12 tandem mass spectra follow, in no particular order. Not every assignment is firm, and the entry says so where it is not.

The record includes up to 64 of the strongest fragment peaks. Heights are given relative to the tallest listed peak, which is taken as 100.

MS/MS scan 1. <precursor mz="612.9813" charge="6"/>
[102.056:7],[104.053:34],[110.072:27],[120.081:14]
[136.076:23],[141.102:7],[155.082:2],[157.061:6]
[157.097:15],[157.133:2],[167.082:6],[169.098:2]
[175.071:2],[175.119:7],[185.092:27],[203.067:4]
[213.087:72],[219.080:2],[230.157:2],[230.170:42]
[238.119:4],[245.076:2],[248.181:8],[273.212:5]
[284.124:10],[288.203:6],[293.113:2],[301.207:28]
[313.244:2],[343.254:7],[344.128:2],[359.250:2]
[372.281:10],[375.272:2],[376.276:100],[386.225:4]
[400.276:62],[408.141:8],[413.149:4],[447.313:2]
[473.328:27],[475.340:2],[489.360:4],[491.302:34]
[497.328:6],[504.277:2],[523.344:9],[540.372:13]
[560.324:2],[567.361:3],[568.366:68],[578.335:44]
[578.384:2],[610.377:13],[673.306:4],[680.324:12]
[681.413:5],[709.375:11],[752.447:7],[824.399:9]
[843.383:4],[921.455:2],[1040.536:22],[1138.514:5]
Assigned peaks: nothing assigned
Top candidate: no confident match

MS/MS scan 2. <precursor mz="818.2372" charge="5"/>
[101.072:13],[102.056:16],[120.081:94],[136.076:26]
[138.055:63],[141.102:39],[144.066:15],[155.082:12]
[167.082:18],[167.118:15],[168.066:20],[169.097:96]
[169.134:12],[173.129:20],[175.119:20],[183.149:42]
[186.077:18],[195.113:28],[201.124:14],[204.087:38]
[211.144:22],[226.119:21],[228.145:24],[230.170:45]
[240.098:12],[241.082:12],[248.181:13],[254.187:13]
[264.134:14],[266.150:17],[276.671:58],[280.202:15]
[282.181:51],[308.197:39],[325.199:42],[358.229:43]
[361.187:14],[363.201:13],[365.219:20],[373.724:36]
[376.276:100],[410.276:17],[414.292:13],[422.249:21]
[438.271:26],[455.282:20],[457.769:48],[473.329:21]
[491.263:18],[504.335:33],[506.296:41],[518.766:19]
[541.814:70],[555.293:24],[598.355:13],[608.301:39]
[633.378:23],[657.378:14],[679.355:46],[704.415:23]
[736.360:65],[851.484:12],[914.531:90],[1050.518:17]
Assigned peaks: nothing assigned
Top candidate: unassigned

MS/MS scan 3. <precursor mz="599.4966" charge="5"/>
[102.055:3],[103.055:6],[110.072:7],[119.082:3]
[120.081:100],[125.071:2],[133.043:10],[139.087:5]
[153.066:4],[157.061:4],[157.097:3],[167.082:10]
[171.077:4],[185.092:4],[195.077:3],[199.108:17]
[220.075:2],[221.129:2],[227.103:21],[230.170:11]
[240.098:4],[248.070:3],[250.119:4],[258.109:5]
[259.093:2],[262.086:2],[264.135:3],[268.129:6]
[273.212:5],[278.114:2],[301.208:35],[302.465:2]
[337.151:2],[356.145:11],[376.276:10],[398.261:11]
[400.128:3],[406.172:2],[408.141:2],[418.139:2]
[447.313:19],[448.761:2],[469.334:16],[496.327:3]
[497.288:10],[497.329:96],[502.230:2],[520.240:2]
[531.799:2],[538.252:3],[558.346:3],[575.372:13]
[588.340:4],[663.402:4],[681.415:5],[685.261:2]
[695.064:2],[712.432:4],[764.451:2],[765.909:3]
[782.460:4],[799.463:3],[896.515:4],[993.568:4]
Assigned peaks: nothing assigned
Top candidate: no confident match

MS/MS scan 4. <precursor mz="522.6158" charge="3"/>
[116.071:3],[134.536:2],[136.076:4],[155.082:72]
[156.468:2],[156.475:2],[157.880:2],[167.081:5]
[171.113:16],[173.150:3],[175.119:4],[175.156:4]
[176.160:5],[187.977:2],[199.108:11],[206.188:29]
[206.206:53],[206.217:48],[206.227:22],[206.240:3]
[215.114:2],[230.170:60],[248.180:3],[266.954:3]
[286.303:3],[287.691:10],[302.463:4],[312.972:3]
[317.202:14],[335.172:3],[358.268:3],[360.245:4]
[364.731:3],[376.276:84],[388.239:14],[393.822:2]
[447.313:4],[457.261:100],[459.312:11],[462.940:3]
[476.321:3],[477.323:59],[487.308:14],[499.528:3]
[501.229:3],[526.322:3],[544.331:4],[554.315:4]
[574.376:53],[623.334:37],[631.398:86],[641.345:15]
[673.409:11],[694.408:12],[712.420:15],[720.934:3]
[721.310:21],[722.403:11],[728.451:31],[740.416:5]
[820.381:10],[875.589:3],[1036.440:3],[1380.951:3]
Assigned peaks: {"y1 +K(+229.16)": 376.276, "y2 +T": 477.323, "y3 +P": 574.376, "y3++": 287.691, "y4 +G": 631.398, "y5 +P": 728.451, "y5++": 364.731, "b1 +(+229.16)-S": 317.202, "b2 +A": 388.239, "y1-H2O": 358.268, "y2-H2O": 459.312, "b3-H3PO4": 457.261, "b4-H3PO4": 554.315, "b5-H3PO4": 641.345, "b5-H2O": 721.310, "b6-H3PO4": 740.416, "b6-H2O": 820.381, "a2": 360.245, "internal PG": 155.082, "internal PT-CO": 171.113, "internal PT": 199.108, "whole tag": 230.170}
Top candidate: (+229.16)-SAS(+79.97)PSVPGPTK(+229.16), almost certain, 99%
Mods: a TMT 6/10/11-plex tag on the N-terminus, phosphorylation on S3 and a TMT 6/10/11-plex tag on K11
Monoisotopic mass: 1564.8268 Da
Organism: Homo sapiens
Residues whose order the peaks leave open: S3-V6

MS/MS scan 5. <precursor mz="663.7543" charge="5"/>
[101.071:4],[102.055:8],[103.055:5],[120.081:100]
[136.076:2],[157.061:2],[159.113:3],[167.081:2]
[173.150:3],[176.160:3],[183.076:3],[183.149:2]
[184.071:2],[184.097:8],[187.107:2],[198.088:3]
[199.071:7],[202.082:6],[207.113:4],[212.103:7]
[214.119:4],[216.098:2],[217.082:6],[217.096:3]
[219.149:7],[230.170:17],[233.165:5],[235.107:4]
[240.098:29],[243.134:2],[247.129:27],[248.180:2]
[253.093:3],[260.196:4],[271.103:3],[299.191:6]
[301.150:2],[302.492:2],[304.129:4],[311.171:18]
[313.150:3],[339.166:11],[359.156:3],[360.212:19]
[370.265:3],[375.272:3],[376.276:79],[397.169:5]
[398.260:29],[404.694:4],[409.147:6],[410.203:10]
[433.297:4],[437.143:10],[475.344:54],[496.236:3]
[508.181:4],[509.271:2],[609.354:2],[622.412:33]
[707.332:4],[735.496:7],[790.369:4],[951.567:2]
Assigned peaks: nothing assigned
Top candidate: unidentified

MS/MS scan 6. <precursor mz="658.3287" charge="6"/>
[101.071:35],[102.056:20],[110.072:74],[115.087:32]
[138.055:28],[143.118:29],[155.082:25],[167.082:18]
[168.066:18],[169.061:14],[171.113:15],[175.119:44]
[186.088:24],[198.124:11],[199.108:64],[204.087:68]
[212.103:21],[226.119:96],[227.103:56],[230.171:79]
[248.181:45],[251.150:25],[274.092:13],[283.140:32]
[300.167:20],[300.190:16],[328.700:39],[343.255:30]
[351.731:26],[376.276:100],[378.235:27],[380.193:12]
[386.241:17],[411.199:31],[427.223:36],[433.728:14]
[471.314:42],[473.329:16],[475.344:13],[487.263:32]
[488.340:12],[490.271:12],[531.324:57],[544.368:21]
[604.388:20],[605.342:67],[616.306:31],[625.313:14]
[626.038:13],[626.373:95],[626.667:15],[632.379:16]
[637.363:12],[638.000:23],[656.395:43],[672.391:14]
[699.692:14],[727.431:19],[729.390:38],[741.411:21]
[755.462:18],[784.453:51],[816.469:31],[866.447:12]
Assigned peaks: nothing assigned
Top candidate: none found

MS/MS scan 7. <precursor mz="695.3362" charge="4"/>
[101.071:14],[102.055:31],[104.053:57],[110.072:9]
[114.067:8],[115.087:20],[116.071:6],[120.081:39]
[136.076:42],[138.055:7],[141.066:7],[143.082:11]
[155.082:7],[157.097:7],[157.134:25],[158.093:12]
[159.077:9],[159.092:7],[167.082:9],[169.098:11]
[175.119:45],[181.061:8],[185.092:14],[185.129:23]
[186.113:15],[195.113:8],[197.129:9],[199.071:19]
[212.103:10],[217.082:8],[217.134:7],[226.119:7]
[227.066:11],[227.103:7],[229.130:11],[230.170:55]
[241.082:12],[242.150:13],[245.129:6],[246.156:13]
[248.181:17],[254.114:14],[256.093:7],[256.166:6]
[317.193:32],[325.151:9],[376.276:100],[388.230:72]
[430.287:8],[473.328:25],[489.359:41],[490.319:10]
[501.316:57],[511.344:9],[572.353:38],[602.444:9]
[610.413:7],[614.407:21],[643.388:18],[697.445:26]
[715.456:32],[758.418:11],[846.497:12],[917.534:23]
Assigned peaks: nothing assigned
Top candidate: no confident match

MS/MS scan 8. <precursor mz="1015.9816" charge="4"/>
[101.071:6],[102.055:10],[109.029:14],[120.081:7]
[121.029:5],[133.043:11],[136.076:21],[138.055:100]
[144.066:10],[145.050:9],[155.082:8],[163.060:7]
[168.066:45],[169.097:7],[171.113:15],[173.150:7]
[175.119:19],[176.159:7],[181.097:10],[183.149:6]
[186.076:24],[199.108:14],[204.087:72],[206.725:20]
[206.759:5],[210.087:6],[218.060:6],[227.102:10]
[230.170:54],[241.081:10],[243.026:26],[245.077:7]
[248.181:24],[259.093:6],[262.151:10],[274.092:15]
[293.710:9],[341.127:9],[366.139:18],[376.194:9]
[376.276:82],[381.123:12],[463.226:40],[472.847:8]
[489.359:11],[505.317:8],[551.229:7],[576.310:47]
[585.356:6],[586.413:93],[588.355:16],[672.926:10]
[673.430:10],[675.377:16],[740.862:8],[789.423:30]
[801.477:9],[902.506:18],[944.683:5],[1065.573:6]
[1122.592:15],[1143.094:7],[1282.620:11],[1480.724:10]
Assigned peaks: nothing assigned
Top candidate: unidentified

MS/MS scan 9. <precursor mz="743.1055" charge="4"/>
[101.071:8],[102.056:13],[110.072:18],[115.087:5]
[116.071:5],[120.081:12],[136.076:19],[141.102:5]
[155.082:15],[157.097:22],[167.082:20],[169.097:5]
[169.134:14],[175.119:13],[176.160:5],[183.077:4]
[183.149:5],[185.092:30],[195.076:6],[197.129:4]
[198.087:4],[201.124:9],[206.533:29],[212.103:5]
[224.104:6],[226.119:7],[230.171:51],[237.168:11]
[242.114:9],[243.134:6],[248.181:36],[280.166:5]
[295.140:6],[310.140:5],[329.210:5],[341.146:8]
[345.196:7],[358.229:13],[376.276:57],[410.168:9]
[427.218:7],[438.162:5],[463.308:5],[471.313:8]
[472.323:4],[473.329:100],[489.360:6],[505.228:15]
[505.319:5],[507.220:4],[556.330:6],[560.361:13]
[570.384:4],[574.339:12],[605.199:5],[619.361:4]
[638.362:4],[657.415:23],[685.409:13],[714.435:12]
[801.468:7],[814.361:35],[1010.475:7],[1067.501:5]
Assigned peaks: nothing assigned
Top candidate: not identified

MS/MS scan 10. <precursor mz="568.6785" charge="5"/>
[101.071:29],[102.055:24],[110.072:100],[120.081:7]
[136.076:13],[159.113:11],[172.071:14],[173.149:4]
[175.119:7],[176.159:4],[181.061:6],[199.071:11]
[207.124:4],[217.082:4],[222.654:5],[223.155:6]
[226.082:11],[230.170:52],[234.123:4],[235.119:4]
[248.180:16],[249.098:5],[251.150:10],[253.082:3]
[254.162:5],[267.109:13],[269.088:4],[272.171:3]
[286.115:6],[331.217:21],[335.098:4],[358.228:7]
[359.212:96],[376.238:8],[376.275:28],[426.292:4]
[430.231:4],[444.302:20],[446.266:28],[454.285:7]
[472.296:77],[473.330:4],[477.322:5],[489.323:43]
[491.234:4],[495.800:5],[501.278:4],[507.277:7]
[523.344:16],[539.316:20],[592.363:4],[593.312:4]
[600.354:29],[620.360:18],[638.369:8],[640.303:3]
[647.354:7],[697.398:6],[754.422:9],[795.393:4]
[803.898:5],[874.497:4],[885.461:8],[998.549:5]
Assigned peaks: {"y1 +K(+229.16)": 376.275, "y2 +F": 523.344, "y3 +D": 638.369, "y5++ +PR": 446.266, "y6++ +V": 495.800, "y7++ +S": 539.316, "y9++ +SE": 647.354, "b1 +(+229.16)-E": 359.212, "b2 +I": 472.296, "b3 +Q": 600.354, "b6 +NGN": 885.461, "b7 +L": 998.549, "y3-H2O": 620.360, "y5-NH3": 874.497, "y12-H3PO4++": 803.898, "b2-H2O": 454.285, "a1": 331.217, "a2": 444.302, "internal NG": 172.071, "internal SE-H2O": 199.071, "internal SE": 217.082, "internal LH-CO": 223.155, "internal HE-H2O": 249.098, "internal LH": 251.150, "internal PR": 254.162, "internal HE": 267.109, "internal NGN": 286.115, "immonium Q": 101.071, "immonium E": 102.055, "immonium H": 110.072, "immonium F": 120.081, "whole tag": 230.170}
Top candidate: (+229.16)-EIQNGNLHES(+79.97)DSESVPRDFK(+229.16), highly likely, 85% / (+229.16)-EIQNGNLHESDS(+79.97)ESVPRDFK(+229.16), less likely, 10%
The site of the modification is ambiguous.
Mods: a TMT 6/10/11-plex tag on the N-terminus, phosphorylation on S10 and a TMT 6/10/11-plex tag on K20
Monoisotopic mass: 2838.3591 Da
Organism: Homo sapiens
Residues whose order the peaks leave open: N4-N6, H8-D11, S12-E13, P16-R17

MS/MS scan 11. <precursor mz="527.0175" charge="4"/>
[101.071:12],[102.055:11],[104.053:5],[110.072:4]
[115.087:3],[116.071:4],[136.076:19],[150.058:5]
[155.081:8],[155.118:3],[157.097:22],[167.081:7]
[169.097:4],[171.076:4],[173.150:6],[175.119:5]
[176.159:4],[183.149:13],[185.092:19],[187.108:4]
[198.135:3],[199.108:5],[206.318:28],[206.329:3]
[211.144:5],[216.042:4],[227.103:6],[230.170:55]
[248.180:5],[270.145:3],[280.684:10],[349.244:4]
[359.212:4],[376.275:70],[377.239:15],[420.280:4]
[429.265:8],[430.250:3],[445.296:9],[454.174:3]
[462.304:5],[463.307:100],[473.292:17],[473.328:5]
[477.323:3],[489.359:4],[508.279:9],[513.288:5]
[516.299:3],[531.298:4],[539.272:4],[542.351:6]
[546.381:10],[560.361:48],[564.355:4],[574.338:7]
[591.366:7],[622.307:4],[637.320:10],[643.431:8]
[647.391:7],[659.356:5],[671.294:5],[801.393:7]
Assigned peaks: {"y1 +K(+229.16)": 376.275, "y2 +S": 463.307, "y3 +P": 560.361, "y3++": 280.684, "y4 +S": 647.391, "b1 +(+229.16)-F": 377.239, "b2 +M": 508.279, "b3 +E": 637.320, "y2-H2O": 445.296, "y3-H2O": 542.351, "b7-H3PO4++": 539.272, "b9-H2O++": 671.294, "a1": 349.244, "internal PS-CO": 157.097, "internal PS-H2O": 167.081, "internal SV-H2O": 169.097, "internal PS": 185.092, "internal SV": 187.108, "immonium Q": 101.071, "immonium E": 102.055, "immonium M": 104.053, "whole tag": 230.170}
Top candidate: (+229.16)-FMEQSRS(+79.97)PSVSPSK(+229.16), more likely than not, 70% / (+229.16)-FMEQS(+79.97)RSPSVSPSK(+229.16), less likely, 20%
The site of the modification is ambiguous.
Organism: Homo sapiens

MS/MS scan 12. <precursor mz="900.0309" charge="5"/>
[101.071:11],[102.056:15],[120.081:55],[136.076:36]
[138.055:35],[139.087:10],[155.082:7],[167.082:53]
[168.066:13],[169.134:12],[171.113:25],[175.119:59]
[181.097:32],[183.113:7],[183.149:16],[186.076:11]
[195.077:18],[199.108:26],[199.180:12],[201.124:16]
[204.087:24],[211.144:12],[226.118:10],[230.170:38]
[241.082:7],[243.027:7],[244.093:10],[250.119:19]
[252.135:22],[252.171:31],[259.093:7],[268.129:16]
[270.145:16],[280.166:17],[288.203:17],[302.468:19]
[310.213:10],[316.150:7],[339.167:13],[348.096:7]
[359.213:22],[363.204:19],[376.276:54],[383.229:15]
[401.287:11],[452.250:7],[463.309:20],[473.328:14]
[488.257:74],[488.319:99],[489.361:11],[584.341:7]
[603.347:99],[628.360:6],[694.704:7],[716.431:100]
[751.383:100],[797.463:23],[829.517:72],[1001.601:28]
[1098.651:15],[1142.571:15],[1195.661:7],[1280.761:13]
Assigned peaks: nothing assigned
Top candidate: none found

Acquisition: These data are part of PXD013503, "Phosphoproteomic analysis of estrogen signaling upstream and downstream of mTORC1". The origin of the sample is Homo sapiens. Acquisition instrument: Q Exactive.